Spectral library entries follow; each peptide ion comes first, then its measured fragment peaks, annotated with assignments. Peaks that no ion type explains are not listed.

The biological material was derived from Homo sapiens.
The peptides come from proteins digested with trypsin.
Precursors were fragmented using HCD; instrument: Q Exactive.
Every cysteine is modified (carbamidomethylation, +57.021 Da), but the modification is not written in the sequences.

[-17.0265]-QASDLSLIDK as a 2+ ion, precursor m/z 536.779
• 84.0452/54 (a1)
• 84.0814/294 (immonium K-NH3)
• 86.0971/999 (immonium L/I)
• 129.1023/243 (y1-H2O)
• 130.0863/198 (y1-NH3)
• 147.1127/375 (y1)
• 155.0814/291 (a2)
• 173.1286/149 (internal LS-CO)
• 175.0712/64 (internal SD-CO)
• 183.0763/283 (b2)
• 185.0558/57 (internal SD-H2O)
• 201.1233/339 (internal LS)
• 203.0662/220 (internal SD)
• 229.1186/74 (internal DL)
• 244.1285/91 (y2-H2O)
• 245.1135/65 (y2-NH3)
• 262.1396/780 (y2)
• 270.1083/129 (b3)
• 296.1967/83 (internal LSL-H2O)
• 298.1397/51 (internal SDL-H2O)
• 314.2061/64 (internal LSL)
• 316.1497/44 (internal SDL)
• 367.1231/208 (b4-H2O)
• 375.2236/297 (y3)
• 385.1336/287 (b4)
• 488.3080/190 (y4)
• 567.2402/108 (b6-H2O)
• 575.3399/490 (y5)
• 688.4261/162 (y6)
• 803.4506/44 (y7)
Posterior probability: 99%

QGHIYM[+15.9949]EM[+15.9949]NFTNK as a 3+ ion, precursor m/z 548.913
• 120.0818/999 (immonium F)
• 129.1031/754 (y1-H2O)
• 130.0872/269 (y1-NH3)
• 136.0766/404 (immonium Y)
• 147.1137/296 (y1)
• 173.0935/168 (y3-NH3(2+))
• 223.1573/141 (internal HI-CO)
• 244.1312/172 (y2-NH3)
• 251.1504/190 (internal HI)
• 261.1574/508 (y2)
• 277.0871/121 (internal M[+15.9949]E)
• 305.1368/357 (b3-H2O)
• 306.1208/557 (b3-NH3)
• 323.1494/253 (b3)
• 362.2057/381 (y3)
• 418.2240/225 (b4-H2O)
• 419.2057/341 (b4-NH3)
• 436.2346/184 (b4)
• 509.2790/188 (y4)
• 582.2711/422 (b5-NH3)
• 599.2976/174 (b5)
• 606.2923/142 (y5-NH3)
• 623.3179/214 (y5)
• 729.3070/158 (b6-NH3)
Posterior probability: 99%